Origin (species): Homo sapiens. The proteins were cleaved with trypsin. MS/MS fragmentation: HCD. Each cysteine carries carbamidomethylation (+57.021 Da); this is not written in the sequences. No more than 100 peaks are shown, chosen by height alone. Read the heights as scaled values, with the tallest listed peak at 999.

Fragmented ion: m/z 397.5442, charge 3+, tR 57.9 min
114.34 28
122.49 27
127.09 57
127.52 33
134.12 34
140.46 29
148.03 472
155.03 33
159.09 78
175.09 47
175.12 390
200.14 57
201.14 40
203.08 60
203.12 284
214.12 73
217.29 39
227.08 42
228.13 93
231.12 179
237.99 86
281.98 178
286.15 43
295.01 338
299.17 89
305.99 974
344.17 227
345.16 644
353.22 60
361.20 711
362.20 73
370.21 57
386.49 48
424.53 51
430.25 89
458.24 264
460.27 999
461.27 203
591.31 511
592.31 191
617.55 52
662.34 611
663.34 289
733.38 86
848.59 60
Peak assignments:
159.09  imm W
175.09  internal-AM-CO
175.12  y1+
200.14  internal-NL-CO
203.08  internal-AM
203.12  a2+
214.12  internal-VN
228.13  internal-NL
231.12  b2+
286.15  internal-VW
299.17  internal-NLA
344.17  y2-NH3+
345.16  b3+
361.20  y2+
362.20  y2+ iso1
370.21  internal-NLAA
430.25  a4+
458.24  b4+
460.27  y3+
461.27  y3+ iso1
591.31  y4+
592.31  y4+ iso1
662.34  y5+
663.34  y5+ iso1
733.38  y6+
Candidates:
1. MVNLAAMVWR: 0.99
PTMs: none
Molecular formula: C53H87N15O12S2
Theoretical neutral mass: 1189.6100 Da
Error: +0.6 ppm
Matched intensity: 70%
Cleavages seen: 8 of 9
Source protein: SREBP regulating gene protein (SPRING1, Q9H741)
Location: 1-10
Order not shown by the fragments: M1-V2